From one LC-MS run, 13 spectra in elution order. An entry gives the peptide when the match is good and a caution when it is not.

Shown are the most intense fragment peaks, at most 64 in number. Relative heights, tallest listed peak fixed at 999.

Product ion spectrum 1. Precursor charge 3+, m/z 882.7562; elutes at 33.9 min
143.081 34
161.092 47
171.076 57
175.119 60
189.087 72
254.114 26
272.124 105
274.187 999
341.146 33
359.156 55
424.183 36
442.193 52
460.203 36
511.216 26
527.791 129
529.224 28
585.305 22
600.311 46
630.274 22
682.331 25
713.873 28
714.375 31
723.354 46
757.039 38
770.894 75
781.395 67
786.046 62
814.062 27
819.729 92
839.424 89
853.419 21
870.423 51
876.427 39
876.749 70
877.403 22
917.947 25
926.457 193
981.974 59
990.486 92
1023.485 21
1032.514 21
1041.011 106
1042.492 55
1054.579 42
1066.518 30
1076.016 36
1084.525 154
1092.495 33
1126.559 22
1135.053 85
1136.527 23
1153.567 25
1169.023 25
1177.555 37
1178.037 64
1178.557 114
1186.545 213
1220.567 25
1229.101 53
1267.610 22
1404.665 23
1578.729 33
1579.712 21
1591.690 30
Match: STTSTSTQSSHNSGLDVAQRPGGDVR via the M+1 peak - very high
Bond coverage: 15 of 25; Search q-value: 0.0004; Observed mass: 2645.247 Da (M+1 peak); Order not fixed by the main ion series: S1-T2, S13-L15, V17-R20, P21-D24
Peak annotations: 161.092 a2; 171.076 b2-H2O; 175.119 y1; 189.087 b2; 272.124 b3-H2O; 274.187 y2; 359.156 b4-H2O; 460.203 b5-H2O; 527.791 y10(2+); 585.305 y11(2+); 600.311 y6; 713.873 y14(2+); 714.375 y14(2+) 13C; 770.894 y15(2+); 786.046 y23(3+); 819.729 y24(3+); 839.424 y16(2+); 876.427 precursor-H2O(3+); 876.749 precursor-NH3(3+); 917.947 y18-NH3(2+); 926.457 y18(2+); 981.974 y19-NH3(2+); 990.486 y19(2+); 1023.485 b20(2+); 1041.011 y20(2+); 1054.579 y10; 1076.016 y21-NH3(2+); 1084.525 y21(2+); 1135.053 y22(2+); 1178.037 b24-NH3(2+); 1178.557 y23(2+); 1186.545 b24(2+); 1220.567 y24-NH3(2+); 1229.101 y24(2+); 1591.690 b16

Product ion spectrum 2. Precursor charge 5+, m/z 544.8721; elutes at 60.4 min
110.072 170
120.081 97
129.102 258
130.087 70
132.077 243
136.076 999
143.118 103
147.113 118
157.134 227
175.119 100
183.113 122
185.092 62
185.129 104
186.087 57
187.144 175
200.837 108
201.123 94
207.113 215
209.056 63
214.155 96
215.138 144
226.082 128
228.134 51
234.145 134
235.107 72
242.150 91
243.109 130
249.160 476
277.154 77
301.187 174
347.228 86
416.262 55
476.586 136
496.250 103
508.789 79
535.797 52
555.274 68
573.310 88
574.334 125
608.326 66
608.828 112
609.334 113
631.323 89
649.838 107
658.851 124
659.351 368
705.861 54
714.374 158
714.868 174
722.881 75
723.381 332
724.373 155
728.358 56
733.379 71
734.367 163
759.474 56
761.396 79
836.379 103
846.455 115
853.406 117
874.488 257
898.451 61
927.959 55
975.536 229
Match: YINQPSYYKDHVEIAHNYHLSK via the M+1 peak - high
Bond coverage: 8 of 21; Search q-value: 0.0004; Observed mass: 2719.324 Da (M+1 peak); Order not fixed by the main ion series: Y1-I2, N3-Q4, P5-D10, H11-A15, N17-H19
Peak annotations: 110.072 Imm-H; 129.102 y1-H2O; 130.087 y1-NH3; 136.076 Imm-Y; 147.113 y1; 234.145 y2; 249.160 a2; 277.154 b2; 347.228 y3; 724.373 y12(2+); 734.367 y18(3+); 761.396 y6; 898.451 y7

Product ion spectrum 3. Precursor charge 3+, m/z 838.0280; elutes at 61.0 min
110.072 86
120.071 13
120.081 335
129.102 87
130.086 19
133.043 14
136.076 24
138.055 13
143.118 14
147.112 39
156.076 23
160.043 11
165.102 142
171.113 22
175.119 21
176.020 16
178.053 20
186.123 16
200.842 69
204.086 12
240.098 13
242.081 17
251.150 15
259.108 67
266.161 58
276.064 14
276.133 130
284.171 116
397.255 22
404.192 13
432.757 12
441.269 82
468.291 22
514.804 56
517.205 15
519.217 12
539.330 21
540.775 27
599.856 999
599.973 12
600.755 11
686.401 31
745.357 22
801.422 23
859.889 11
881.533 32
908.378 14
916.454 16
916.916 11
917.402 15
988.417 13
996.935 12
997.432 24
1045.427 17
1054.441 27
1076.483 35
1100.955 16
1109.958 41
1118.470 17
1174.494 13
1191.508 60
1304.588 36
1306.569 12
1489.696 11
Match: FQQDC(+57.02)NNDGKIDC(+57.02)DDFAAIHK via the M+1 peak - very high
Bond coverage: 17 of 20; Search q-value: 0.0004; Observed mass: 2511.062 Da (M+1 peak); Order not fixed by the main ion series: F1-Q2, N7-D8, G9-K10
Peak annotations: 110.072 Imm-H; 120.081 Imm-F; 129.102 y1-H2O; 130.086 y1-NH3; 133.043 Imm-C(cam); 147.112 y1; 259.108 b2-NH3; 266.161 y2-H2O; 276.133 b2; 284.171 y2; 397.255 y3; 404.192 b3; 468.291 y4; 519.217 b4; 539.330 y5; 686.401 y6; 745.357 y13(2+); 801.422 y7; 859.889 y15(2+); 916.454 y8; 916.916 y16(2+); 988.417 y17-NH3(2+); 996.935 y17(2+); 997.432 y17(2+) 13C; 1045.427 y18-H2O(2+); 1054.441 y18(2+); 1076.483 y9; 1109.958 y19-NH3(2+); 1118.470 y19(2+); 1174.494 y10-NH3; 1191.508 y10; 1304.588 y11; 1489.696 y13

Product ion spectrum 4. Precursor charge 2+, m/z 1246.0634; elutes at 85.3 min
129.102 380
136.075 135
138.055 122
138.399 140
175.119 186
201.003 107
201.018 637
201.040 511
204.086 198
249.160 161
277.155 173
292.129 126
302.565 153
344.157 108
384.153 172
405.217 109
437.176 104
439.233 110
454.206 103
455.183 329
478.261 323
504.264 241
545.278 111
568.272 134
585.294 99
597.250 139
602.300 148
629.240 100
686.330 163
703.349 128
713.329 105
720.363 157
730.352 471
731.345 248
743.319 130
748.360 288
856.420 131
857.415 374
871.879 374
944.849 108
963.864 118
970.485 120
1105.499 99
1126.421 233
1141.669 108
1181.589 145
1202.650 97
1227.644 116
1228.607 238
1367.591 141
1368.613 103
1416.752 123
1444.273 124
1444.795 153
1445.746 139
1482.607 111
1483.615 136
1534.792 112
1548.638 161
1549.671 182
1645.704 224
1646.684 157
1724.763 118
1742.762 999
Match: LYQGTGGAPPPSSGDEDEDLKDEL via the M+1 peak - high
Bond coverage: 7 of 23; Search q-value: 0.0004; Observed mass: 2490.112 Da (M+1 peak); Order not fixed by the main ion series: L1-Y2, G4-A8, P11-D15, E16-L20, K21-L24
Peak annotations: 136.075 Imm-Y; 249.160 a2; 277.155 b2; 344.157 QGTG internal; 405.217 b3; 504.264 y4; 545.278 b5-H2O; 602.300 b6-H2O; 720.363 a8; 730.352 b8-H2O; 731.345 b8-NH3; 748.360 b8; 871.879 y16(2+); 1105.499 y9; 1368.613 b15-NH3; 1548.638 y14; 1645.704 y15; 1724.763 y16-H2O; 1742.762 y16

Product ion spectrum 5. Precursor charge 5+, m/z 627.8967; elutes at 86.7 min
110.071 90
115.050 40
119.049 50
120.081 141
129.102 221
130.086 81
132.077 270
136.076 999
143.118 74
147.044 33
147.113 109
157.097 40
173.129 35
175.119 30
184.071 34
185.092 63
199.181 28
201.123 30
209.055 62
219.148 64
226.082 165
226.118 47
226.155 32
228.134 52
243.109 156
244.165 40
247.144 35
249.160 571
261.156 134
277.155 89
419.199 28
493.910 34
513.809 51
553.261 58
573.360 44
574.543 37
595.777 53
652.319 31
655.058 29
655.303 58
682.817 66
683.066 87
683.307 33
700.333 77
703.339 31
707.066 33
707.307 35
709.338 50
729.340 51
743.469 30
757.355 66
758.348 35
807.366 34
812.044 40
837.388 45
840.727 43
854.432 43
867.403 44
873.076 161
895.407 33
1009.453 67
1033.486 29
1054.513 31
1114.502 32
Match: YINQPSYYKDHIEIAE(+57.02)NYHFYENK - very low; or YINQPSYYKDHIE(+57.02)IAENYHFYENK - very low; or YINQPSYYKDH(+57.02)IEIAENYHFYENK - very low
Observed mass: 3134.447 Da
Peak annotations (first sequence): 110.071 Imm-H; 120.081 Imm-F; 129.102 y1-H2O; 130.086 y1-NH3; 136.076 Imm-Y; 147.113 y1; 157.097 PS-CO internal; 185.092 PS internal; 226.118 QP internal; 228.134 IN internal; 243.109 NQ internal; 249.160 a2; 261.156 y2; 277.155 b2; 419.199 y6(2+); 553.261 y4; 683.307 y5-NH3; 700.333 y5; 703.339 b6; 757.355 y17(3+); 807.366 y12(2+); 837.388 y6; 840.727 y19(3+); 873.076 y20(3+); 1114.502 y8

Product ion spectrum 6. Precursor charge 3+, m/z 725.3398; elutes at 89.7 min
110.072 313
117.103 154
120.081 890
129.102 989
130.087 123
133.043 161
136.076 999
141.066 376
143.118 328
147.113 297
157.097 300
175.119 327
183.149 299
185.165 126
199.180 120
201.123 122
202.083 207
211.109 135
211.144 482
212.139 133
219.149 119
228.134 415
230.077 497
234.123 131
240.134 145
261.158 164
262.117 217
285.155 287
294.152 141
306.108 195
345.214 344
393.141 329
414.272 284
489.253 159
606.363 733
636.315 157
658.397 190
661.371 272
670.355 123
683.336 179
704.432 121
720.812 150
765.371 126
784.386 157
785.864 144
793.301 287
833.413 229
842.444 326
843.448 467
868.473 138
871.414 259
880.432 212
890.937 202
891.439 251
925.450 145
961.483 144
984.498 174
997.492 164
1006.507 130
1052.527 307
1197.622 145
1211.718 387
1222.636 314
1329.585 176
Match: NDYPLIQDDDLSTGHQWR via the M+1 peak - very high
Bond coverage: 10 of 17; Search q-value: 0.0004; Observed mass: 2172.998 Da (M+1 peak); Order not fixed by the main ion series: N1-D2, P4-L5, I6-Q7, G14-H15, Q16-W17
Peak annotations: 110.072 Imm-H; 136.076 Imm-Y; 175.119 y1; 202.083 a2; 230.077 b2; 393.141 b3; 489.253 y3; 683.336 y5; 720.812 y12-NH3(2+); 784.386 y6; 785.864 y13(2+); 833.413 y14-H2O(2+); 871.414 y7; 890.937 y15(2+); 891.439 y15(2+) 13C; 984.498 y8; 1329.585 y11

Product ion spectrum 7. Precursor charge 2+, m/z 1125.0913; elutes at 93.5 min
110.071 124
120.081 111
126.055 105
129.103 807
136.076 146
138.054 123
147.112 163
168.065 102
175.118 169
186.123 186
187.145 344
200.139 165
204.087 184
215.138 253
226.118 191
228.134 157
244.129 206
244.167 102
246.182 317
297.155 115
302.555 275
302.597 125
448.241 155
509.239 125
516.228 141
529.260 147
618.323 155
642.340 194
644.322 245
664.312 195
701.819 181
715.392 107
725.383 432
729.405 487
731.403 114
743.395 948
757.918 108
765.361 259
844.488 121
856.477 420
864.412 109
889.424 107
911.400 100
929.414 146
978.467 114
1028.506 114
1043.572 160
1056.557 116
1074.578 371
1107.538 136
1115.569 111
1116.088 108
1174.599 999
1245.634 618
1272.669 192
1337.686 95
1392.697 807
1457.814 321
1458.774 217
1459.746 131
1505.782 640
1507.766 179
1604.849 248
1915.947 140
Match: TIGEDKVIFAPVNVTSESDVK via the M+1 peak - very high
Bond coverage: 13 of 20; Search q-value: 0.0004; Observed mass: 2248.168 Da (M+1 peak); Order not fixed by the main ion series: T1-I2, G3-D5, P11-V12, N13-V14, S16-E17, S18-D19
Peak annotations: 120.081 Imm-F; 129.103 y1-H2O; 147.112 y1; 187.145 a2; 215.138 b2; 244.129 DK internal; 244.167 a3; 246.182 y2; 448.241 y4; 516.228 b5; 644.322 b6; 664.312 y6; 715.392 a7; 725.383 b7-H2O; 743.395 b7; 765.361 y7; 856.477 b8; 978.467 y9; 1056.557 b10-H2O; 1074.578 b10; 1115.569 precursor-H2O(2+); 1174.599 y11; 1245.634 y12; 1392.697 y13; 1505.782 y14; 1604.849 y15

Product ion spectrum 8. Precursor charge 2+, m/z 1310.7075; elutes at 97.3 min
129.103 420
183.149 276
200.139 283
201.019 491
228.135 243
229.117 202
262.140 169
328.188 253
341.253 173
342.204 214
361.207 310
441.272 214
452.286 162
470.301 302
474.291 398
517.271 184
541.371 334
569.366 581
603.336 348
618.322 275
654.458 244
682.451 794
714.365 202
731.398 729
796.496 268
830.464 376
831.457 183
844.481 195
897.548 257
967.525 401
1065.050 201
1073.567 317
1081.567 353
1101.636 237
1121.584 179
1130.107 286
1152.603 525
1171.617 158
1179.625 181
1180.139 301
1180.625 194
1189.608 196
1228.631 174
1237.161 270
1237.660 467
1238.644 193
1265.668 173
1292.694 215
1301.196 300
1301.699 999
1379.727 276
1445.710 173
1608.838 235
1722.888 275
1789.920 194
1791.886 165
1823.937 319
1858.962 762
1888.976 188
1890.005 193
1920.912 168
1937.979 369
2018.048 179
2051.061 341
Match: KIVEVLNTNTQNLANHVQEIVDK via the M+1 peak - very high
Bond coverage: 20 of 22; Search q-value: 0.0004; Observed mass: 2619.400 Da (M+1 peak); Order not fixed by the main ion series: K1-I2, T10-Q11
Peak annotations: 129.103 y1-H2O; 200.139 LN-CO internal; 228.135 LN internal; 229.117 VE internal; 262.140 y2; 328.188 VEV internal; 341.253 b3; 342.204 IVE internal; 361.207 y3; 441.272 IVEV internal; 452.286 b4-H2O; 470.301 b4; 474.291 y4; 541.371 a5; 569.366 b5; 603.336 y5; 654.458 a6; 682.451 b6; 714.365 y6-NH3; 731.398 y6; 796.496 b7; 830.464 y7; 897.548 b8; 967.525 y8; 1065.050 b19-NH3(2+); 1073.567 b19(2+); 1081.567 y9; 1121.584 b20-NH3(2+); 1130.107 b20(2+); 1152.603 y10; 1179.625 b21(2+); 1180.625 y21-H2O(2+); 1189.608 y21(2+); 1228.631 b22-NH3(2+); 1237.161 b22(2+); 1237.660 y22-NH3(2+); 1265.668 y11; 1301.196 precursor-H2O(2+); 1301.699 precursor-NH3(2+); 1379.727 y12; 1608.838 y14; 1722.888 y15; 1823.937 y16; 1920.912 y17-NH3; 1937.979 y17; 2051.061 y18

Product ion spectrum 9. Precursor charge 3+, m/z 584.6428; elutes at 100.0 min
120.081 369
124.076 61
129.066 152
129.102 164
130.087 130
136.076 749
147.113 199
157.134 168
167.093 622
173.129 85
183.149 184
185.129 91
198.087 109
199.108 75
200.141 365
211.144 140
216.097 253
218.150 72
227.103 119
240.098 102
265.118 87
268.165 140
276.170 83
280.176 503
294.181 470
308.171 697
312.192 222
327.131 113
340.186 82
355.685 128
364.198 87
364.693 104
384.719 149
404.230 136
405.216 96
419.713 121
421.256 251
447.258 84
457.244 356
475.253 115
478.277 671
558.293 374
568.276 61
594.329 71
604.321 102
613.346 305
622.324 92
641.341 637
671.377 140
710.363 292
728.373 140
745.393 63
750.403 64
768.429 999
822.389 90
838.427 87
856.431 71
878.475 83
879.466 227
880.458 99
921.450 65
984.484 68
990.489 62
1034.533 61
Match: H(+57.02)LLGYSQQPLTYFK - low; or (+57.02)-HLLGYSQQPLTYFK - very low
Observed mass: 1750.907 Da
Peak annotations (first sequence): 120.081 Imm-F; 129.102 y1-H2O; 130.087 y1-NH3; 136.076 Imm-Y; 147.113 y1; 167.093 a1; 183.149 PL-CO internal; 198.087 SQ-H2O internal; 211.144 PL internal; 216.097 SQ internal; 265.118 TY internal; 276.170 y2-H2O; 280.176 a2; 294.181 y2; 308.171 b2; 312.192 PLT internal; 355.685 b6-H2O(2+); 364.693 b6(2+); 384.719 y6(2+); 419.713 b7-H2O(2+); 421.256 b3; 447.258 LLGY internal; 457.244 y3; 475.253 PLTY internal; 478.277 b4; 558.293 y4; 613.346 a5; 622.324 PLTYF internal; 641.341 b5; 671.377 y5; 710.363 b6-H2O; 728.373 b6; 768.429 y6; 838.427 b7-H2O; 856.431 b7; 878.475 y7-H2O; 879.466 y7-NH3; 984.484 b8

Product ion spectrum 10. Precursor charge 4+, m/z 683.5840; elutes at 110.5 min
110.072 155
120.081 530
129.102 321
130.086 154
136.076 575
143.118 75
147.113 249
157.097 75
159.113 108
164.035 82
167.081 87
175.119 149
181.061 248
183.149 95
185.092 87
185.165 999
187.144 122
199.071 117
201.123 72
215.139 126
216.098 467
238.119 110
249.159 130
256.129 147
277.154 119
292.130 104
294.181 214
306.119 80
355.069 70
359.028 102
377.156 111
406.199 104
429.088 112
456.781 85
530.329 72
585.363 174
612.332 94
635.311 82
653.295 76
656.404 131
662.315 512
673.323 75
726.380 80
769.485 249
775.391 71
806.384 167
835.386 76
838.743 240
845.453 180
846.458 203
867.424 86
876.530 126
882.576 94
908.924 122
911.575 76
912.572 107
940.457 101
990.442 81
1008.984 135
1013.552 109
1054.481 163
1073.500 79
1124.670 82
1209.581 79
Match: SQPSALEHFETSMRDPAFYQLFK via the M+2 peak - high
Bond coverage: 9 of 22; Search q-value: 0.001; Observed mass: 2730.307 Da (M+2 peak); Order not fixed by the main ion series: S1-Q2, S4-L6, F9-D15, P16-A17, F18-L21
Peak annotations: 110.072 Imm-H; 120.081 Imm-F; 129.102 y1-H2O; 130.086 y1-NH3; 136.076 Imm-Y; 147.113 y1; 199.071 b2-NH3; 216.098 b2; 238.119 PSA-H2O internal; 256.129 PSA internal; 277.154 y2-NH3; 294.181 y2; 635.311 PSALEH internal; 806.384 y20(3+); 838.743 y21(3+); 845.453 y6; 846.458 y6 13C; 940.457 y15(2+); 1008.984 y16(2+); 1013.552 y8; 1073.500 y17(2+)

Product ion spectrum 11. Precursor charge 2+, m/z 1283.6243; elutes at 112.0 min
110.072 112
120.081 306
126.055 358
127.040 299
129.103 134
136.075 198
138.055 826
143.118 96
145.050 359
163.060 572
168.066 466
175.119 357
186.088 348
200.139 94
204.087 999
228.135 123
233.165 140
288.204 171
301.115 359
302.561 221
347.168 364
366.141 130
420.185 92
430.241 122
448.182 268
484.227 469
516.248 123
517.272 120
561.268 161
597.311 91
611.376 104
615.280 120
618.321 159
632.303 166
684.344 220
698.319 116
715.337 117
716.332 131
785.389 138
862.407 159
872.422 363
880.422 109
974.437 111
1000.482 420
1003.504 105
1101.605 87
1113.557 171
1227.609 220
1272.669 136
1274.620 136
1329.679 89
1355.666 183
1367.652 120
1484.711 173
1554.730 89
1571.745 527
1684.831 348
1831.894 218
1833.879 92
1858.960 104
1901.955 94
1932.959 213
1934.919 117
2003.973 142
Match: NADFLATFLSEQNIQSTSIHGDR via the M+2 peak - very high
Bond coverage: 20 of 22; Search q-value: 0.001; Observed mass: 2565.234 Da (M+2 peak); Order not fixed by the main ion series: N1-A2, G21-D22
Peak annotations: 110.072 Imm-H; 120.081 Imm-F; 175.119 y1; 186.088 b2; 200.139 NI-CO internal; 228.135 NI internal; 301.115 b3; 347.168 y3; 420.185 a4; 448.182 b4; 484.227 y4; 561.268 b5; 597.311 y5; 615.280 b6-NH3; 632.303 b6; 684.344 y6; 715.337 b7-H2O; 716.332 b7-NH3; 785.389 y7; 862.407 b8-H2O; 872.422 y8; 880.422 b8; 1000.482 y9; 1113.557 y10; 1227.609 y11; 1355.666 y12; 1484.711 y13; 1554.730 y14-NH3; 1571.745 y14; 1684.831 y15; 1831.894 y16; 1932.959 y17; 2003.973 y18

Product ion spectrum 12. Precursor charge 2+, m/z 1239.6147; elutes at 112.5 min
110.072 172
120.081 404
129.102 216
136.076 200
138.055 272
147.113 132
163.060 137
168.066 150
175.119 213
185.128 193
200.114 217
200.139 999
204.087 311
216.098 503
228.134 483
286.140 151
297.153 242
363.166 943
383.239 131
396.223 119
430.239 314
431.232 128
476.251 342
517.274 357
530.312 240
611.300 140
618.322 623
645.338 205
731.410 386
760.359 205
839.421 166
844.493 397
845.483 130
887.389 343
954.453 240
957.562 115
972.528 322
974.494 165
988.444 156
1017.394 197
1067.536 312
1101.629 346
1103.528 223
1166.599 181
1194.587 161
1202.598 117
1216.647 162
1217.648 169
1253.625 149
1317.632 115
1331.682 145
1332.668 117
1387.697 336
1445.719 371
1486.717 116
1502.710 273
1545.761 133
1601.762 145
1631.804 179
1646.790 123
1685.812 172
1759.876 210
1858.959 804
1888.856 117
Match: TNFLLEGTVDANVETIDDFHVK via the M+1 peak - very high
Bond coverage: 16 of 21; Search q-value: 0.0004; Observed mass: 2477.215 Da (M+1 peak); Order not fixed by the main ion series: T1-N2, G7-T8, A11-N12, T15-I16, H20-V21
Peak annotations: 110.072 Imm-H; 120.081 Imm-F; 129.102 y1-H2O; 147.113 y1; 216.098 b2; 286.140 VDA internal; 363.166 b3; 383.239 y3; 476.251 b4; 530.312 y4; 645.338 y5; 760.359 y6; 974.494 y8; 1103.528 y9; 1202.598 y10; 1387.697 y12; 1486.717 b14-NH3; 1502.710 y13; 1601.762 y14; 1685.812 y15-NH3; 1759.876 y16; 1888.856 y17

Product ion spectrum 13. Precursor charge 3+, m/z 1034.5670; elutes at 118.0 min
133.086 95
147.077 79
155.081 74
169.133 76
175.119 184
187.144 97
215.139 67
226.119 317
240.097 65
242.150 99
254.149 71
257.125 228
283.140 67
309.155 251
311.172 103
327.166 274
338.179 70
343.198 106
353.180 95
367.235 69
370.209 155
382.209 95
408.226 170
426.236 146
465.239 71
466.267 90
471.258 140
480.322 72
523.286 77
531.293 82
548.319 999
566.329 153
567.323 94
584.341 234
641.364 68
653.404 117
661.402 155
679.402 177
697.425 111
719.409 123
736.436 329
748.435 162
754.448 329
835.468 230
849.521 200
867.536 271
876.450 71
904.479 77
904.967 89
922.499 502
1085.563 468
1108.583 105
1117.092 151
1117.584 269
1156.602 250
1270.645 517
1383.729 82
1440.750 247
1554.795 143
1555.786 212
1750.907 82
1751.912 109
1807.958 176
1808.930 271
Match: TIQQLLGIPQTVGPVN(+0.98)GINAYSSSLPLYR via the M+1 peak - moderate; or TIQQLLGIPQTVGPVNGINAYSSSLPLYR via the M+2 peak - very low
Observed mass: 3100.679 Da (M+1 peak)
Peak annotations (first sequence): 155.081 GP internal; 175.119 y1; 187.144 a2; 215.139 b2; 226.119 PQ internal; 242.150 IQ internal; 254.149 VGP internal; 257.125 QQ internal; 309.155 PQT-H2O internal; 327.166 PQT internal; 338.179 y2; 343.198 b3; 370.209 IQQ internal; 426.236 PQTV internal; 471.258 b4; 531.293 y4-NH3; 548.319 y4; 566.329 b5-H2O; 584.341 b5; 661.402 y5; 697.425 b6; 736.436 b7-H2O; 748.435 y6; 754.448 b7; 835.468 y7; 849.521 b8-H2O; 867.536 b8; 876.450 y16(2+); 904.967 y17(2+); 922.499 y8; 1085.563 y9; 1117.584 y21(2+); 1156.602 y10; 1270.645 y11; 1383.729 y12; 1440.750 y13; 1555.786 y14; 1751.912 y16; 1808.930 y17

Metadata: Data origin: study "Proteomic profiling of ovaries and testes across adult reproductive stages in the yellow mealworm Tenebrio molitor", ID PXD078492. The biological source of the sample is Tenebrio molitor. Sample conditions: material: ovary; time: 1 days post-eclosion. Enzyme used for proteolysis: trypsin. Setup: Q Exactive HF, HCD.